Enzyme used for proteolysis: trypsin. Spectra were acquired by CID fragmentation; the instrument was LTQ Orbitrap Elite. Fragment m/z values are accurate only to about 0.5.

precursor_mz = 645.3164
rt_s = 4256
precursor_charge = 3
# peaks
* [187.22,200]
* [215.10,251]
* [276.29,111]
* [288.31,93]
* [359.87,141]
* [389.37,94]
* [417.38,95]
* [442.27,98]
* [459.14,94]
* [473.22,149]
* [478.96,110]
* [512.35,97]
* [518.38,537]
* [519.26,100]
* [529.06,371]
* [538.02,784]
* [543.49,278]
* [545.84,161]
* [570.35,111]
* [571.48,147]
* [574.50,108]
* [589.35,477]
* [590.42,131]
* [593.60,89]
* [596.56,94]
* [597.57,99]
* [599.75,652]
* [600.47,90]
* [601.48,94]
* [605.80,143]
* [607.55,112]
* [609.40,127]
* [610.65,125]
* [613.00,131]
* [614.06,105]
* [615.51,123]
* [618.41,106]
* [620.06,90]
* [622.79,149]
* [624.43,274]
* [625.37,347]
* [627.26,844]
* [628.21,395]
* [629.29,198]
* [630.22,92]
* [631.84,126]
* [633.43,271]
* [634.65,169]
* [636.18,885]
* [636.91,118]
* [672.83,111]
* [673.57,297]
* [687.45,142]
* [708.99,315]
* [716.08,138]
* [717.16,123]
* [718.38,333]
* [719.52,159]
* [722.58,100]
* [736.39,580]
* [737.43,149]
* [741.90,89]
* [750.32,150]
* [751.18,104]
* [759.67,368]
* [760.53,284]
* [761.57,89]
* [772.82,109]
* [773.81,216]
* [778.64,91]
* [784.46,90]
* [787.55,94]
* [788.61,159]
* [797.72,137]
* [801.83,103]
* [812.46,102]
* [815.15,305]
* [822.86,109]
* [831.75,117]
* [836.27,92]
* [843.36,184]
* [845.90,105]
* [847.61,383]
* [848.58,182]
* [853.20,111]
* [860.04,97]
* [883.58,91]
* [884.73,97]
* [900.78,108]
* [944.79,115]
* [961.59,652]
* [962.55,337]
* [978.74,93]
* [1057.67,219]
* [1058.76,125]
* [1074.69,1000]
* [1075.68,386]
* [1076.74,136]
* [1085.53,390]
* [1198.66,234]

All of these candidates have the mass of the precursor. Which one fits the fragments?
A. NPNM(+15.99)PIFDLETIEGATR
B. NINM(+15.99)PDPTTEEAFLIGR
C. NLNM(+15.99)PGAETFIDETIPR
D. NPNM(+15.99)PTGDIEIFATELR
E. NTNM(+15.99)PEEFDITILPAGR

Answer: D
Count of matched b and y ions: 4 for A, 2 for B, 5 for C, 13 for D and 2 for E.

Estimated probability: 99%
Identified fragments: 288.31 y2, 417.38 y3, 473.22 b4, 478.96 b9^2+, 518.38 y4, 519.26 y4 iso1, 543.49 b10^2+, 570.35 b5, 589.35 y5, 590.42 y5 iso1, 599.75 b11^2+, 673.57 b12^2+, 708.99 b13^2+, 736.39 y6, 737.43 y6 iso1, 759.67 b14^2+, 815.15 b15-H2O^2+, 843.36 b8, 1085.53 b10, 1198.66 b11